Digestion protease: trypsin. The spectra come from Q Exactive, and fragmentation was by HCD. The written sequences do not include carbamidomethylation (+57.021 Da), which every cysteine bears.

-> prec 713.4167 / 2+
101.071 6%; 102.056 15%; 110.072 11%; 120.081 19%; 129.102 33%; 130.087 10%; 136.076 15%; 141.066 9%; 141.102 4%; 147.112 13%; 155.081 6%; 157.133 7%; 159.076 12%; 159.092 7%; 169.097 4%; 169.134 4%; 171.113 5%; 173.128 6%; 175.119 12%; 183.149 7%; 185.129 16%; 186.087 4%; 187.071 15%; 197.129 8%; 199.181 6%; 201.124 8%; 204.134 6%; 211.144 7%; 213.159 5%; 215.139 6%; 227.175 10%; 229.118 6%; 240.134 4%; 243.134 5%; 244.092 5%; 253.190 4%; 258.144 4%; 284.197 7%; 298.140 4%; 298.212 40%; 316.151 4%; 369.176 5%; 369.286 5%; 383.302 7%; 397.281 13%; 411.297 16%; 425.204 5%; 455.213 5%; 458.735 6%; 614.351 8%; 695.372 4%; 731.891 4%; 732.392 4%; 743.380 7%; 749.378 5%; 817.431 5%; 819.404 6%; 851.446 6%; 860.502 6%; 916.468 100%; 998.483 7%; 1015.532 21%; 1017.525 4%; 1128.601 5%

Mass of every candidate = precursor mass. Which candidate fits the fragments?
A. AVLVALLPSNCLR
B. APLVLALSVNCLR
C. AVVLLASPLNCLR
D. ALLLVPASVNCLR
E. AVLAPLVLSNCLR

Selected: D, ALLLVPASVNCLR.

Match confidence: 0.99
Identified fragments: 175.12 y1+, 819.40 y7+, 916.47 y8+, 458.74 y8++, 1015.53 y9+, 185.13 b2+, 298.21 b3+, 411.30 b4+, 157.13 a2+, 383.30 a4+, 240.13 internal ASV-H2O, 258.14 internal ASV